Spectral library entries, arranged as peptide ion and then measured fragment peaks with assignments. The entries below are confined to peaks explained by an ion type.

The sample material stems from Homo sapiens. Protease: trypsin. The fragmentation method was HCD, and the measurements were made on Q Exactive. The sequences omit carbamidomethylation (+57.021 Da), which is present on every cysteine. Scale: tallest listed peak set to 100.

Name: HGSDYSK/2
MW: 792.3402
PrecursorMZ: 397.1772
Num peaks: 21
101.108 2 imm. K
110.071 100 imm. H
129.102 45 y1-18
130.086 25 y1-17
136.075 20 imm. Y
147.112 20 y1
167.093 3 a2
195.087 18 b2
216.134 6 y2-18
234.145 14 y2
242.077 2 internal GSD-18
251.103 3 internal YS
260.087 3 internal GSD
282.119 4 b3
379.138 3 b4-18
512.230 2 y4
532.215 7 a5
560.208 9 b5
629.240 2 b6-18
647.246 2 b6
656.282 12 y6
Confidence: near certain